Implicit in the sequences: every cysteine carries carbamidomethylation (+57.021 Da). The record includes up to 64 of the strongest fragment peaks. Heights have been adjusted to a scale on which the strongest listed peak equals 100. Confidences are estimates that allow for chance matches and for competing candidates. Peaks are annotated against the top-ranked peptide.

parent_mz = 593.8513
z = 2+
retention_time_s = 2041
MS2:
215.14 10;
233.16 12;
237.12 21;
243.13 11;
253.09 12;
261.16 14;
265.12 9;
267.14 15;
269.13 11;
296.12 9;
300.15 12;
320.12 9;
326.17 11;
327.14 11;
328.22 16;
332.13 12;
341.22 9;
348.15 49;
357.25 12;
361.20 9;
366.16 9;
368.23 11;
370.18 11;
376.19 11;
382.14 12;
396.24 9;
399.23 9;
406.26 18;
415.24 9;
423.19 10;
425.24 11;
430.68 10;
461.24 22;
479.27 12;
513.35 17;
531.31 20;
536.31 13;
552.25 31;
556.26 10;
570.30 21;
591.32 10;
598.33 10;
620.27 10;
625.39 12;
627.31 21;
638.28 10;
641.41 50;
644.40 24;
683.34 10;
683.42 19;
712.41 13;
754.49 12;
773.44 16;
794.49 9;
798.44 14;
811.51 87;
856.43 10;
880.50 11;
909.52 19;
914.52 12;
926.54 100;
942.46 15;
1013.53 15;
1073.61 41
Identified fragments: 233.16 a2 | 261.16 b2 | 320.12 internal FDG | 357.25 y3 | 406.26 y7(2+) | 513.35 y4 | 641.41 y5 | 754.49 y6 | 794.49 y7-NH3 | 811.51 y7 | 909.52 y8-NH3 | 926.54 y8 | 1073.61 y9
Peptide: IFDGIQRPLK
P(correct): 0.99
Mods: none | Chemical formula: C55H91N15O14 | Precursor error: +0.9 ppm | Matched intensity: 36% | Backbone bonds with an ion: 7 of 9 | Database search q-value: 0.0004 | Species: Arabidopsis thaliana | Precursor neutral mass: 1185.688 Da | Cleavage: one end was not made by the enzyme | Order taken from the database: P8-K10

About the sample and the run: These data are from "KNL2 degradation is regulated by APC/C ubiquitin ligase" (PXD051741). Species of origin: Arabidopsis thaliana. Experimental condition: extract: IgG bead affinity purification, in-gel tryptic digest. Cleaved with trypsin. Run on maXis.